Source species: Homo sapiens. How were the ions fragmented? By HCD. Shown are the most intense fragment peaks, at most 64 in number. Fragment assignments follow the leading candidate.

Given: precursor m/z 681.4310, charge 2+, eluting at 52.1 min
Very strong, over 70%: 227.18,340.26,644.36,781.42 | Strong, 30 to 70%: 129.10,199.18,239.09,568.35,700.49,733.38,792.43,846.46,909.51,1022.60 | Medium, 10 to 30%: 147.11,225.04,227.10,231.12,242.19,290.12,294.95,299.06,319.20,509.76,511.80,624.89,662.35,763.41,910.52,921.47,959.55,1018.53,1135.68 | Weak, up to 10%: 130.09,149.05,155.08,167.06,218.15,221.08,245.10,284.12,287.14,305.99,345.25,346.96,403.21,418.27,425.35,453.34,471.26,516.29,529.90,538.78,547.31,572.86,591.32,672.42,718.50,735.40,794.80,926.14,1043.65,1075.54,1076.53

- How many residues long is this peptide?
  The peptide is 12 residues long.

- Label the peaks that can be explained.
  129.10 -> y1-H2O; 130.09 -> y1-NH3; 147.11 -> y1; 199.18 -> a2; 218.15 -> y2; 227.10 -> PE internal; 227.18 -> b2; 242.19 -> LK internal; 319.20 -> y3; 340.26 -> b3; 418.27 -> y4; 425.35 -> a4; 453.34 -> b4; 511.80 -> y9++; 547.31 -> y5; 568.35 -> y10++; 572.86 -> b10++; 624.89 -> y11++; 644.36 -> y6; 672.42 -> precursor-H2O++; 700.49 -> b6-H2O; 718.50 -> b6; 763.41 -> y7-H2O; 781.42 -> y7; 909.51 -> y8; 1022.60 -> y9; 1043.65 -> b9; 1135.68 -> y10

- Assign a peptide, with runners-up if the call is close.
  1. LLLLKHPEVTAK [99%]

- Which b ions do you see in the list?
  b2, b3, b4, b6, b9 and b10.

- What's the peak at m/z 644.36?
  The peak at m/z 644.36 is assigned to y6, which represents the last 6 residues (PEVTAK), charge 1+.

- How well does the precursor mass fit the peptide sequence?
  The error is +2.4 ppm, given a calculated m/z of 681.4294.

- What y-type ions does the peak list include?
  y1, y2, y3, y4, y5, y6, y7, y8, y9, y10 and y11.